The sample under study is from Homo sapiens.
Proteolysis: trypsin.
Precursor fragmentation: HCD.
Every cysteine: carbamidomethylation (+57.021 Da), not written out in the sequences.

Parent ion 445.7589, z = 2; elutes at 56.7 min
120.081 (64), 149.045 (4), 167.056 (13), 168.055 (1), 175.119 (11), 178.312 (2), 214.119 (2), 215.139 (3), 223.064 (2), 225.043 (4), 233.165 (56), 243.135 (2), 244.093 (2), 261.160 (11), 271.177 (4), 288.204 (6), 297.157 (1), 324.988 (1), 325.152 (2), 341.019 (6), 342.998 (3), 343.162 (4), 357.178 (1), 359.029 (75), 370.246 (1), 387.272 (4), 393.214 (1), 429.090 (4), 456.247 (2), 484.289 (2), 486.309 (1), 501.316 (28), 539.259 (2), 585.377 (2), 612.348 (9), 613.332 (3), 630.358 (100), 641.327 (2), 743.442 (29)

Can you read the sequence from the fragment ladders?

The precursor appears at m/z 445.7589 with charge 2+; its neutral mass is 889.503 Da.

y ions: C-terminus first, starting mass water plus a proton (19.018):
y1 175.119: +156.101 = R
y2 288.204: +113.085 = L/I
y3 387.272: +99.068 = V
y4 501.316: +114.044 = N
y5 630.358: +129.042 = E
y6 743.442: +113.084 = L/I
Between the last y ion and the whole peptide (MH+): 147.07 = F

The peptide in the match is FLENVIR, at 889.502 Da by calculation. The ladders do not distinguish L from I.

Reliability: 99%
Fragment assignments: 120.081 immonium F; 175.119 y1; 214.119 int. NV; 215.139 int. LE-CO; 233.165 a2; 243.135 int. LE; 244.093 int. EN; 261.160 b2; 271.177 y2-NH3; 288.204 y2; 325.152 int. ENV-H2O; 343.162 int. ENV; 357.178 int. LEN; 370.246 y3-NH3; 387.272 y3; 456.247 int. LENV; 484.289 y4-NH3; 501.316 y4; 612.348 y5-H2O; 613.332 y5-NH3; 630.358 y5; 743.442 y6